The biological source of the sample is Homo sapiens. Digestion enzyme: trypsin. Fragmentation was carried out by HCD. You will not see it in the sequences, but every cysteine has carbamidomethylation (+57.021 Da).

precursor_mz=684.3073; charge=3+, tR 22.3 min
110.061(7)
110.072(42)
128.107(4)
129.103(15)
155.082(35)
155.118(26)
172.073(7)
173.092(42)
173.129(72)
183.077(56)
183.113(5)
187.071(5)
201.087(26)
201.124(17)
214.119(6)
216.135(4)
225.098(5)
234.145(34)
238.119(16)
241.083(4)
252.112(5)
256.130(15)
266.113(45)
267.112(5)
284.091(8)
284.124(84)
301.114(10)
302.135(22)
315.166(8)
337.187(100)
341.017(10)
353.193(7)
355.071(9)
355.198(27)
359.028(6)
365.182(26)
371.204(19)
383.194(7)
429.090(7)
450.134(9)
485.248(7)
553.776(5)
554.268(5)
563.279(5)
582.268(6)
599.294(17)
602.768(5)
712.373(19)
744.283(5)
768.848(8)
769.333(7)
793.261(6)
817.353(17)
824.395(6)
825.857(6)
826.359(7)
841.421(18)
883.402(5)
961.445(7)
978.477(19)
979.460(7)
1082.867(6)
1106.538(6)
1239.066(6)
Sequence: EATVNGEEN[Deamidated]GAHEINNHSK [90%] / EATVN[Deamidated]GEENGAHEINNHSK [10%]
PTMs: deamidation on N9
Formula: C82H127N27O35
Theoretical neutral mass: 2049.8988 Da
Share of listed intensity explained: 62%
From protein: F-box-like/WD repeat-containing protein TBL1Y (TBL1Y, Q9BQ87)
Residues: 139-157
Neutral mass: 2049.900 Da
Peak assignments for the first candidate: 110.07 -> immonium H, 129.10 -> y1-H2O, 172.07 -> int(NG), 173.09 -> a2, 173.13 -> int(TV-CO), 183.08 -> b2-H2O, 183.11 -> int(TV-H2O), 187.07 -> int(GE), 201.09 -> b2, 201.12 -> int(TV), 214.12 -> int(VN), 216.14 -> y2-H2O, 225.10 -> int(HS), 234.15 -> y2, 252.11 -> int(NH), 267.11 -> int(HE), 284.12 -> b3-H2O, 301.11 -> int(NGE), 302.14 -> b3, 315.17 -> int(TVN), 353.19 -> y3-H2O, 371.20 -> y3, 383.19 -> b4-H2O, 485.25 -> y4, 553.78 -> y10^2+, 582.27 -> y5-NH3, 599.29 -> y5, 602.77 -> y11-NH3^2+, 712.37 -> y6, 768.85 -> y14^2+, 817.35 -> y15-NH3^2+, 824.40 -> y7-NH3, 825.86 -> y15^2+, 826.36 -> y15^2+ iso1, 841.42 -> y7, 961.45 -> y18^2+, 978.48 -> y8, 1106.54 -> y10